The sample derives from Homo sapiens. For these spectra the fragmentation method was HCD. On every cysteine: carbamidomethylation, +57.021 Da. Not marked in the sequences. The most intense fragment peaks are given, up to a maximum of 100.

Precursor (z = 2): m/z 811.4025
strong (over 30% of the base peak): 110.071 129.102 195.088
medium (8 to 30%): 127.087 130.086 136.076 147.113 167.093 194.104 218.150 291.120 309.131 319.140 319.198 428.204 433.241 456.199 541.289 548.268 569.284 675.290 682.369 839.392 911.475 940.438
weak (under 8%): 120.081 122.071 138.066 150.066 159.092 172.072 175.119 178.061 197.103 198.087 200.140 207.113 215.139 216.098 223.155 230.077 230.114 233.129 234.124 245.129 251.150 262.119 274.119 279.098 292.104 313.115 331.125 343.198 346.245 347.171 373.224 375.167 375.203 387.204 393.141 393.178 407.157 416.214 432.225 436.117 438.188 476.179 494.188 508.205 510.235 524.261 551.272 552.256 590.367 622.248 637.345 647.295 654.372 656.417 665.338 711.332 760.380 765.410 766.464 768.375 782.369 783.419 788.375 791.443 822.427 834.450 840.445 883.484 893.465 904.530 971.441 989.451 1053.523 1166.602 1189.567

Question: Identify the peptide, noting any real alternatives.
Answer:
* HGNFLLTGAYDNTAK - 99%

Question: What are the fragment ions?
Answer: {"110.071": "immonium H", "195.088": "b2", "129.102": "y1-H2O", "218.150": "y2", "309.131": "b3", "147.113": "y1", "456.199": "b4", "291.120": "b3-H2O", "136.076": "immonium Y", "569.284": "b5", "428.204": "a4", "130.086": "y1-NH3", "433.241": "y4", "682.369": "b6", "167.093": "a2", "940.438": "y9", "319.198": "y3", "319.140": "GNF internal", "541.289": "a5", "839.392": "y8", "548.268": "y5", "911.475": "b9", "120.081": "immonium F", "711.332": "y6", "216.098": "NT internal", "1053.523": "y10", "375.203": "NFL internal", "331.125": "DNT internal", "279.098": "YD internal", "172.072": "GN internal", "654.372": "a6", "230.114": "TGA internal", "416.214": "y4-NH3", "262.119": "NF internal", "313.115": "DNT-H2O internal", "200.140": "y2-H2O", "292.104": "b3-NH3", "393.141": "YDN internal", "840.445": "b8", "234.124": "NF-CO internal", "432.225": "GNFL internal", "782.369": "y7", "215.139": "LT internal", "1189.567": "b11", "198.087": "NT-H2O internal", "765.410": "b7-H2O", "783.419": "b7", "552.256": "b5-NH3", "551.272": "b5-H2O", "343.198": "LTGA internal", "893.465": "b9-H2O", "407.157": "GAYD internal", "230.077": "DN internal", "438.188": "b4-H2O", "883.484": "a9", "1166.602": "y11", "393.178": "TGAY internal", "822.427": "b8-H2O", "494.188": "YDNT internal", "665.338": "b6-NH3"}